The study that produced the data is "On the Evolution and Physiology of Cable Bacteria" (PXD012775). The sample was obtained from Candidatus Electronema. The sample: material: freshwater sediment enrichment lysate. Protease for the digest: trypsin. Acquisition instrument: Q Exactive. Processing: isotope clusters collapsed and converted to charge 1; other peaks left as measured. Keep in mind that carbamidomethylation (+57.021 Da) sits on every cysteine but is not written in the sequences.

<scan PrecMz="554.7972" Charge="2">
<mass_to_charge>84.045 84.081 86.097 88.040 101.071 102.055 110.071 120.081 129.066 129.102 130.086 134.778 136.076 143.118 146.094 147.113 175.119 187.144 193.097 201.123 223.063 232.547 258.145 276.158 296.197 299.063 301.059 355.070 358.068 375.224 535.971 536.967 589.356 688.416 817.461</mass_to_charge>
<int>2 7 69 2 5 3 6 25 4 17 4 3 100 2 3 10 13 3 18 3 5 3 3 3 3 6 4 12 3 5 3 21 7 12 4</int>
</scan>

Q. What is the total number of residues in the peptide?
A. 10 residues long.

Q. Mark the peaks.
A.
147.11  y1 +K
276.16  y2 +E
375.22  y3 +V
589.36  y5 +TL
688.42  y6 +V
817.46  y7 +E
129.07  b2 +AG
129.10  y1-H2O
130.09  y1-NH3
258.15  y2-H2O
101.07  a2
201.12  internal VT
84.05  Imm-E-H2O
84.08  Imm-K-NH3
86.10  Imm-L/I
102.06  Imm-E
136.08  Imm-Y

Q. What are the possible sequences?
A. AGYEVTLVEK (99%)

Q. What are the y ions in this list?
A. y1, y2, y3, y5, y6 and y7.